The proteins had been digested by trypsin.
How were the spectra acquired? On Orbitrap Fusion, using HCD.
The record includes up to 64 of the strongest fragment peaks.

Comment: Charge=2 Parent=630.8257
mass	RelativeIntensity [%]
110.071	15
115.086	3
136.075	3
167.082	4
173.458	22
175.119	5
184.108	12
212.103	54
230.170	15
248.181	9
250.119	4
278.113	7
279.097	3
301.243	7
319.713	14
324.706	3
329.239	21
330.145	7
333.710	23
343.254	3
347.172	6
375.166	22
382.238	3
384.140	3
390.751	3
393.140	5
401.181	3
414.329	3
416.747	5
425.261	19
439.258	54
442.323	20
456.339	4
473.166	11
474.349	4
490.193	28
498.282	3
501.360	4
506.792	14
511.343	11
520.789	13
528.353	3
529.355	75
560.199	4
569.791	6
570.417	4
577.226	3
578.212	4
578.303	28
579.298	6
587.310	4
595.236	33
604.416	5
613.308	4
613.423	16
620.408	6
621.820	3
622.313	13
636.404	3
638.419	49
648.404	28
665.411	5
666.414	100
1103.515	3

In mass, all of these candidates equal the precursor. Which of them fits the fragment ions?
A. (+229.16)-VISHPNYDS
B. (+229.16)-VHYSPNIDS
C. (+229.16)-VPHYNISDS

Best fit: A

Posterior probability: 99%
Ions assigned:
y3 384.140
y5 595.236
b1 329.239
b2 442.323
b3 529.355
b4 666.414
b4 2+ 333.710
b5 2+ 382.238
b6 2+ 439.258
b7 2+ 520.789
b8 2+ 578.303
y5-H2O 577.226
y5-NH3 578.212
b3-H2O 511.343
b4-H2O 648.404
b4-H2O 2+ 324.706
b8-NH3 2+ 569.791
a1 301.243
a2 414.329
a3 501.360
a4 638.419
p-H2O 2+ 621.820
p-NH3 2+ 622.313
int. PN-CO 184.108
int. PN 212.103
int. NY-CO 250.119
int. NY 278.113
int. YD 279.097
int. PNY 375.166
int. NYD 393.140
int. PNYD 490.193
imm H 110.071
imm Y 136.075
intact tag 230.170